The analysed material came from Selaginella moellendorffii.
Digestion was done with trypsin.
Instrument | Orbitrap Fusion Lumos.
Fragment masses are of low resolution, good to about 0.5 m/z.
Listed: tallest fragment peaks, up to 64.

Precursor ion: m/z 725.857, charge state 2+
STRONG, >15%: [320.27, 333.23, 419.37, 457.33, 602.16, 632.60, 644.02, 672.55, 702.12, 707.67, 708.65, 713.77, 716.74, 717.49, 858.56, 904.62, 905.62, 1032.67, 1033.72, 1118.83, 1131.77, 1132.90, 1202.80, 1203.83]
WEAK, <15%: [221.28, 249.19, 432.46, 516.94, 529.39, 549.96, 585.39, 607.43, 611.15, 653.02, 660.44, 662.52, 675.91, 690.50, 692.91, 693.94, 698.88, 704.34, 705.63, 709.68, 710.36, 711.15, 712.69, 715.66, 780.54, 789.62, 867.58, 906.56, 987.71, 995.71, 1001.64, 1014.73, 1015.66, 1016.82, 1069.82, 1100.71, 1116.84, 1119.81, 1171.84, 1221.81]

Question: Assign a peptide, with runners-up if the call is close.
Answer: TFAVQDEDLVADK
Reliability: 99%

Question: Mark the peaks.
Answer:
  333.23 y3
  432.46 y4
  660.44 y6
  789.62 y7
  904.62 y8
  1032.67 y9
  516.94 y9++
  1131.77 y10
  1202.80 y11
  602.16 y11++
  249.19 b2
  320.27 b3
  419.37 b4
  662.52 b6
  906.56 b8
  1118.83 b10
  1015.66 y9-NH3
  529.39 b5-H2O
  1001.64 b9-H2O
  1100.71 b10-H2O
  1171.84 b11-H2O
  221.28 a2
  716.74 precursor-H2O++
  905.62 y8 13C
  1016.82 y9-NH3 13C
  1033.72 y9 13C
  1119.81 b10 13C
  1132.90 y10 13C
  1203.83 y11 13C

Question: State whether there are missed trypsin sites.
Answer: The peptide contains none.

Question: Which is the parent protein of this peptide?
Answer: Elongation factor Ts (SELMODRAFT_40704, D8T3V5), residues 23 to 35.